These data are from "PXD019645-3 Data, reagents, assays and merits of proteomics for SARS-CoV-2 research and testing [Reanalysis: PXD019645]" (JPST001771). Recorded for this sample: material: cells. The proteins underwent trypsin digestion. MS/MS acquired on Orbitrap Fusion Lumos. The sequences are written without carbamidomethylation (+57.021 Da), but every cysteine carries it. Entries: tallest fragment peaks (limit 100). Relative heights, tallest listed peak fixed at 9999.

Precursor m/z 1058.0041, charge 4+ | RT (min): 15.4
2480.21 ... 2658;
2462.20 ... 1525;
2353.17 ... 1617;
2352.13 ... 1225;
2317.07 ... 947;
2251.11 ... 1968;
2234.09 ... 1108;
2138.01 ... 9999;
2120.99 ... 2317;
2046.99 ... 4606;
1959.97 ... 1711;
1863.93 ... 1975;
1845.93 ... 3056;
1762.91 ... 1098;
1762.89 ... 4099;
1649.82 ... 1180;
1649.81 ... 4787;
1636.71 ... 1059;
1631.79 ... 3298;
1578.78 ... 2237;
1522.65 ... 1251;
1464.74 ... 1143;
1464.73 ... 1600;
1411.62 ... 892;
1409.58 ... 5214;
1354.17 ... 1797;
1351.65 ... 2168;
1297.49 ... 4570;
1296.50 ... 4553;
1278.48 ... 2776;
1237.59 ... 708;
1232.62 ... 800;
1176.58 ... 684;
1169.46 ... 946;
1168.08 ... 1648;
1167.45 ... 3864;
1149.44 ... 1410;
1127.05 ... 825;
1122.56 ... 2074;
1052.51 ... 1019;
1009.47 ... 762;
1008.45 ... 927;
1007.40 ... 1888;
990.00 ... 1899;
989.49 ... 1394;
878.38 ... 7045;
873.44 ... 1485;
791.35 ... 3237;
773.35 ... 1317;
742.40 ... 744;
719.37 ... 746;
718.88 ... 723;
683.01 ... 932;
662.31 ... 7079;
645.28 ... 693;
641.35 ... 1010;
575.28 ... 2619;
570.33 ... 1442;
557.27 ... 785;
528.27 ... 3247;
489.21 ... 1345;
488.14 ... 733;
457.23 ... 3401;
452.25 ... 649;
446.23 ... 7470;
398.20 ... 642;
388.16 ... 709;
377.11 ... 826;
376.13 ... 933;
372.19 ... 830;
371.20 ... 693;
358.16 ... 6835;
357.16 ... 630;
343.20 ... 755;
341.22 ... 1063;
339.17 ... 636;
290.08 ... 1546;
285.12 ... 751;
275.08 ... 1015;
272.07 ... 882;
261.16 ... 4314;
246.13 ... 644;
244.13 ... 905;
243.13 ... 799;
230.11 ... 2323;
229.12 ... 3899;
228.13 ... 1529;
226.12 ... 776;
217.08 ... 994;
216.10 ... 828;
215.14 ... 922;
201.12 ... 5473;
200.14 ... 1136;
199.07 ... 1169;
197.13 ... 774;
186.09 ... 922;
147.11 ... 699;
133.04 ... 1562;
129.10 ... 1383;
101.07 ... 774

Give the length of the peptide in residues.
The peptide has 37 residues.

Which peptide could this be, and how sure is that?
- DLEVALTHKDDNINALTNCITQLNLLECESESEGQNK, 99%

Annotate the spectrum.
101.07 [Q immonium], 129.10 [y(1)-H2O], 133.04 [C(cam) immonium], 147.11 [y(1)], 186.09 [int. NA], 197.13 [int. LT-H2O], 199.07 [int. ES-H2O], 200.14 [int. NI-CO], 201.12 [a(2)], 215.14 [int. LT], 216.10 [int. TN], 217.08 [int. ES], 228.13 [int. NI], 229.12 [b(2)], 230.11 [int. TQ], 243.13 [int. LE], 244.13 [y(2)-NH3], 261.16 [y(2)], 272.07 [int. EC-H2O], 275.08 [int. NC], 290.08 [int. EC], 341.22 [int. LNL], 343.20 [int. ITQ], 358.16 [b(3)], 371.20 [y(3)-H2O], 372.19 [y(3)-NH3], 376.13 [int. TNC], 377.11 [int. CES], 388.16 [int. NCI], 446.23 [y(4)], 457.23 [b(4)], 489.21 [int. LTNC], 528.27 [b(5)], 557.27 [y(5)-H2O], 575.28 [y(5)], 641.35 [b(6)], 645.28 [y(6)-NH3], 662.31 [y(6)], 742.40 [b(7)], 773.35 [y(7)-H2O], 791.35 [y(7)], 873.44 [b(16)-NH3 2+], 878.38 [y(8)], 989.49 [b(18) 2+], 1149.44 [y(10)-H2O], 1167.45 [y(10)], 1168.08 [b(21)-NH3 2+], 1176.58 [b(21) 2+], 1237.59 [b(11)], 1278.48 [y(11)-H2O], 1296.50 [y(11)], 1351.65 [b(12)], 1354.17 [b(24) 2+], 1409.58 [y(12)], 1464.74 [b(13)], 1522.65 [y(13)], 1578.78 [b(14)], 1631.79 [b(15)-H2O], 1636.71 [y(14)], 1649.82 [b(15)], 1762.89 [b(16)], 1845.93 [b(17)-H2O], 1863.93 [b(17)], 1959.97 [b(18)-H2O], 2120.99 [b(19)-NH3], 2138.01 [b(19)], 2234.09 [b(20)-NH3], 2251.11 [b(20)], 2352.13 [b(21)], 2462.20 [b(22)-H2O], 2480.21 [b(22)]